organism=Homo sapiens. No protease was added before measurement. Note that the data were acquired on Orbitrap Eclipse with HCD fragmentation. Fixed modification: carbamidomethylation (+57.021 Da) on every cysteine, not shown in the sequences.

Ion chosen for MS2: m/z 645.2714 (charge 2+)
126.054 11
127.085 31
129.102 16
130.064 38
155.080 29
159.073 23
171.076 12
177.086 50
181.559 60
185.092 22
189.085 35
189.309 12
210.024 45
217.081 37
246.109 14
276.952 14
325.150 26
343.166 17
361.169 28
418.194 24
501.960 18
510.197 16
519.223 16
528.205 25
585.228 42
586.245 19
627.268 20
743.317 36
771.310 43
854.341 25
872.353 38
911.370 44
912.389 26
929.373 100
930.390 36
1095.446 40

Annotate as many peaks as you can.
m/z 177.086: y2+
m/z 361.169: y4+
m/z 418.194: y5+
m/z 217.081: b2+
m/z 528.205: b5+
m/z 585.228: b6+
m/z 771.310: b7+
m/z 872.353: b8+
m/z 929.373: b9+
m/z 246.109: y3-H2O+
m/z 343.166: y4-H2O+
m/z 510.197: b5-H2O+
m/z 854.341: b8-H2O+
m/z 911.370: b9-H2O+
m/z 1095.446: b11-H2O+
m/z 189.085: a2+
m/z 127.085: internal GP-CO
m/z 155.080: internal GP
m/z 185.092: internal PS

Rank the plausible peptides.
SESSHGWTGPSTG - near certain

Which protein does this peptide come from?
Filaggrin (FLG, P20930), residues 803 to 815.

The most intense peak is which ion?
Assignment for m/z 929.373: b9+, i.e. the first 9 residues (SESSHGWTG), charge 1+.

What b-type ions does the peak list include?
b2, b5, b6, b7, b8 and b9.